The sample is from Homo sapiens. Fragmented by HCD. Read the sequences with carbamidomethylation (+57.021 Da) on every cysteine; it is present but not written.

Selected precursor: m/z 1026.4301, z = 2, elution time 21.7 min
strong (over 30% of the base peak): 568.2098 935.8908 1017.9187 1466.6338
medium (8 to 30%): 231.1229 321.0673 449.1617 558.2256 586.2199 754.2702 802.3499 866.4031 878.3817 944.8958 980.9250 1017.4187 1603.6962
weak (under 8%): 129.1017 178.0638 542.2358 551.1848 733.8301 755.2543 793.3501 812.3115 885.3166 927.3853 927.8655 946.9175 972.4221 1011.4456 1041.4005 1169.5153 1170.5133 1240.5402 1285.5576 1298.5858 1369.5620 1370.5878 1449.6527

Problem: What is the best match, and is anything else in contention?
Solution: CCKHPEAKRMPCAEDY [99%]

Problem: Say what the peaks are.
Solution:
- y6, 754.2702
- y7, 885.3166
- y8, 1041.4005
- y9, 1169.5153
- y10, 1240.5402
- y12, 1466.6338
- y12^2+, 733.8301
- y13, 1603.6962
- y13^2+, 802.3499
- y14^2+, 866.4031
- b2, 321.0673
- b3, 449.1617
- b4, 586.2199
- b6, 812.3115
- b8, 1011.4456
- b10, 1298.5858
- b14^2+, 878.3817
- b15^2+, 935.8908
- y13-H2O^2+, 793.3501
- b4-H2O, 568.2098
- b15-NH3^2+, 927.3853
- a4, 558.2256
- parent-H2O^2+, 1017.4187
- parent-NH3^2+, 1017.9187
- y9 isotope, 1170.5133

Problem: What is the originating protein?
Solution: Albumin (ALB, P02768), residues 461 to 476.

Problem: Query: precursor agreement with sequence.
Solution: With a calculated m/z of 1026.4314, the error comes to -1.2 ppm.